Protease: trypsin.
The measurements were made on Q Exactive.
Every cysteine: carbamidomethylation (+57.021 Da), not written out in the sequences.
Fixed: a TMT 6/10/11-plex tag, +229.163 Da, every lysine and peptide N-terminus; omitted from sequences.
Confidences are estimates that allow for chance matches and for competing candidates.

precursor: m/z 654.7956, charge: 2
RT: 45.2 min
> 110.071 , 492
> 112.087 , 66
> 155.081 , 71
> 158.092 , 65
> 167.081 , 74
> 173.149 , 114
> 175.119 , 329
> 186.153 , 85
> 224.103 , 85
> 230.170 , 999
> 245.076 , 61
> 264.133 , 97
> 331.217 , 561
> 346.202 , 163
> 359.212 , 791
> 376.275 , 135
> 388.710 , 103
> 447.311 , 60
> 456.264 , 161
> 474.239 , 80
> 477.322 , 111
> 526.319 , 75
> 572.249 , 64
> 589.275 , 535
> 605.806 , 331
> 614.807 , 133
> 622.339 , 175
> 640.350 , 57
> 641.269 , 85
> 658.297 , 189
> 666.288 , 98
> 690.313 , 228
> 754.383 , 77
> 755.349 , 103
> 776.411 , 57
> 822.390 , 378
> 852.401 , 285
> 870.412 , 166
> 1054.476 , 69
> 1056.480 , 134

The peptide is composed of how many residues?
Peptide length = 9 residues.

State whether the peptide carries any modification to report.
Yes, it has phosphorylation on S4.

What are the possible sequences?
EPPS[+79.9663]PGMER, high, 99%

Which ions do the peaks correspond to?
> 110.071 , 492 none
> 112.087 , 66 imm. R-NH3
> 155.081 , 71 int. PG
> 158.092 , 65 y1-NH3
> 167.081 , 74 none
> 173.149 , 114 none
> 175.119 , 329 y1
> 186.153 , 85 none
> 224.103 , 85 none
> 230.170 , 999 intact tag
> 245.076 , 61 none
> 264.133 , 97 none
> 331.217 , 561 a1
> 346.202 , 163 none
> 359.212 , 791 b1
> 376.275 , 135 none
> 388.710 , 103 none
> 447.311 , 60 none
> 456.264 , 161 b2
> 474.239 , 80 none
> 477.322 , 111 none
> 526.319 , 75 none
> 572.249 , 64 y5-NH3
> 589.275 , 535 y5
> 605.806 , 331 precursor-H3PO4++
> 614.807 , 133 none
> 622.339 , 175 b4-H3PO4
> 640.350 , 57 none
> 641.269 , 85 none
> 658.297 , 189 y6-H3PO4
> 666.288 , 98 none
> 690.313 , 228 none
> 754.383 , 77 none
> 755.349 , 103 y7-H3PO4
> 776.411 , 57 b6-H3PO4
> 822.390 , 378 none
> 852.401 , 285 y8-H3PO4
> 870.412 , 166 none
> 1054.476 , 69 none
> 1056.480 , 134 none

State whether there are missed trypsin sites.
Zero.

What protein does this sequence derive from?
Ribosomal RNA processing protein 1 homolog A (RRP1, P56182), residues 380 to 388.

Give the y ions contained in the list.
y1 and y5.

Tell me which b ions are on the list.
b1 and b2.